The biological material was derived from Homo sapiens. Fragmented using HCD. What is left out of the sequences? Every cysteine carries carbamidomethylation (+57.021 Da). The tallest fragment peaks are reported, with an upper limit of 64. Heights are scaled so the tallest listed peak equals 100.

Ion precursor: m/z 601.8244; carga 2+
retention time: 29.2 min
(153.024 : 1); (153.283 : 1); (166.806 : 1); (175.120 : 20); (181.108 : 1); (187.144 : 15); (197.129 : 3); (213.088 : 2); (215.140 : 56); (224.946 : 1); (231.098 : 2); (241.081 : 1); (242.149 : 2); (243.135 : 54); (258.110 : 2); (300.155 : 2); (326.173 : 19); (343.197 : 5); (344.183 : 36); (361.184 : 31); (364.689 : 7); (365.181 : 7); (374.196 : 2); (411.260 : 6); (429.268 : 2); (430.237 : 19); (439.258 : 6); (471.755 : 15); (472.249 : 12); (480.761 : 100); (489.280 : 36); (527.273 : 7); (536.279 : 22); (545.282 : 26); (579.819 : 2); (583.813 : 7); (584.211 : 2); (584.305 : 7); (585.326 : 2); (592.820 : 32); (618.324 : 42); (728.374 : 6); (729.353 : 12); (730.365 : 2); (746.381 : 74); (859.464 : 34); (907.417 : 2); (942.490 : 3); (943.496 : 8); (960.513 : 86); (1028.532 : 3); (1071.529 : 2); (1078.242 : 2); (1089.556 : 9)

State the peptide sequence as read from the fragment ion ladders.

The precursor m/z of 601.8244 at charge 2+ translates to a neutral mass of 1201.634 Da.

y series, read from the C-terminus, starting from water plus a proton (19.018):
y1 175.120: +156.102 = R
y? 361.184: +186.064 = a gap consistent with W, or A + D, or E + G
y? 489.280: +128.096 = K
y? 618.324: +129.044 = E
y? 746.381: +128.057 = Q
y? 859.464: +113.083 = L/I
y? 960.513: +101.049 = T
y? 1089.556: +129.043 = E
From the last y ion up to MH+: 113.09 = L/I

b series from the N-terminal end, starting value H+ (1.007):
b2 243.135: +242.128 = a gap consistent with E + L/I, or K + N
b3 344.183: +101.048 = T
b5 585.326: +241.143 = a gap consistent with L/I + Q
b? 1028.532: +443.206 = a gap, not read here
Taking water and the last b ion from MH+ leaves 156.10 = R

So far the sequence reads LETLQEK{186.064}R, with masses in place of the unread parts. Each L may be isoleucine.

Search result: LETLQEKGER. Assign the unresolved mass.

Gap 186.064 -> GE (186.064)
Calculated mass 1201.630 Da; observed 1201.634 Da.

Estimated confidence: very strong
Peaks accounted for:
ion	m/z
y1	175.120
internal ET-H2O	213.088
a2	215.140
internal ET	231.098
internal LQ	242.149
b2	243.135
internal QE	258.110
b3-H2O	326.173
internal TLQ	343.197
b3	344.183
y3	361.184
y6-H2O²⁺	364.689
y6-NH3²⁺	365.181
y7²⁺	430.237
b4-H2O	439.258
y8-H2O²⁺	471.755
y4-NH3	472.249
y8²⁺	480.761
y4	489.280
y9-H2O²⁺	536.279
y9²⁺	545.282
b5	585.326
precursor-H2O²⁺	592.820
y5	618.324
y6-H2O	728.374
y6-NH3	729.353
y6	746.381
y7	859.464
y8-NH3	943.496
y8	960.513
b9	1028.532
y9	1089.556